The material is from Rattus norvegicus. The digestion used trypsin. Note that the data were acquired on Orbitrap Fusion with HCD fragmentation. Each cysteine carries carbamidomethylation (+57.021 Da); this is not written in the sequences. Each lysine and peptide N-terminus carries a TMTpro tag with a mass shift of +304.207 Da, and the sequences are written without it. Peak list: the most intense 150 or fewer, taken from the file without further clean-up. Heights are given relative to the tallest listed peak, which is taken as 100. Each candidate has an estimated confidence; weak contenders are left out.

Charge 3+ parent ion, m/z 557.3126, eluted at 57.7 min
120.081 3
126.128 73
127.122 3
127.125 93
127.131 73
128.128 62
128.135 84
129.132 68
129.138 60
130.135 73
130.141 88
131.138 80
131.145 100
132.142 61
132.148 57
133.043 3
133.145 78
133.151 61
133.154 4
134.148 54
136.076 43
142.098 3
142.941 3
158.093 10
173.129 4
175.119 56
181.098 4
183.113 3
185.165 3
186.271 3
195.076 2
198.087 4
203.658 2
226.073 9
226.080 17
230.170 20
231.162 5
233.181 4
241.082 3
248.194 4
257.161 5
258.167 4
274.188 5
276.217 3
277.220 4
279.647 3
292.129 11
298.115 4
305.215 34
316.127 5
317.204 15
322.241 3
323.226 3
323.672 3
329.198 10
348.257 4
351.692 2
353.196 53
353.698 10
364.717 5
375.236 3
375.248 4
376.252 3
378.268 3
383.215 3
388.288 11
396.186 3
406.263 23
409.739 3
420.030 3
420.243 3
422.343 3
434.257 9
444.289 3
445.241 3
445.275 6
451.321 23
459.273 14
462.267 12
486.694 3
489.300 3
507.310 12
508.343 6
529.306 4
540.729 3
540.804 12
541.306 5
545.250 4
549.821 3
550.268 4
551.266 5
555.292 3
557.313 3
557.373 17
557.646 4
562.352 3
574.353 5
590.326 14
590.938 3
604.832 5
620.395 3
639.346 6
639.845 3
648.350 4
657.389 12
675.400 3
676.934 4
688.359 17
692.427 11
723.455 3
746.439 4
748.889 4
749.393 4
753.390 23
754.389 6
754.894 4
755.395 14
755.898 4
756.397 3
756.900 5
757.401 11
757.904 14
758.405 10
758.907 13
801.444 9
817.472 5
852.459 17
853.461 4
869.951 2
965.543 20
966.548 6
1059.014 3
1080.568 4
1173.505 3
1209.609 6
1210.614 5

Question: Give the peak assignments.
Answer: 175.119: y1 +R | 274.188: y2 +V | 375.236: y3 +T | 462.267: y4 +S | 590.326: y5 +Q | 753.390: y6 +Y | 852.459: y7 +V | 965.543: y8 +L | 1080.568: y9 +D | 1209.609: y10 +E | 231.162: b1^2 +R | 353.196: b3^2 +ED | 409.739: b4^2 +L | 459.273: b5^2 +V | 540.804: b6^2 +Y | 604.832: b7^2 +Q | 648.350: b8^2 +S | 158.093: y1-NH3 | 257.161: y2-NH3 | 445.241: y4-NH3 | 688.359: b3-NH3 | 801.444: b4-NH3 | 639.346: b8-H2O^2 | 557.313: precursor^3 | 292.129: int. YQ | 136.076: Imm-Y | 305.215: intact tag | 126.128: reporter ion | 127.122: reporter ion | 127.125: reporter ion | 127.131: reporter ion | 128.128: reporter ion | 128.135: reporter ion | 129.132: reporter ion | 129.138: reporter ion | 130.135: reporter ion | 130.141: reporter ion | 131.138: reporter ion | 131.145: reporter ion | 132.142: reporter ion | 132.148: reporter ion | 133.145: reporter ion | 133.151: reporter ion | 133.154: reporter ion | 134.148: reporter ion | 353.698: b3^2 iso1 | 541.306: b6^2 iso1 | 557.646: precursor^3 iso1 | 639.845: b8-H2O^2 iso1 | 754.389: y6 iso1 | 853.461: y7 iso1 | 966.548: y8 iso1 | 1210.614: y10 iso1

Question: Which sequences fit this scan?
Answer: REDLVYQSTVR
Certainty: confident, 99%

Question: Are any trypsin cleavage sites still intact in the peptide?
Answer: 1 skipped, after R1.

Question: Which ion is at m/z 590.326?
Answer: m/z 590.326, ion y5, the last 5 residues (QSTVR), charge 1+.

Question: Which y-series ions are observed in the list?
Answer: y1, y2, y3, y4, y5, y6, y7, y8, y9 and y10.

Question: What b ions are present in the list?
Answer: b1, b3, b4, b5, b6, b7 and b8.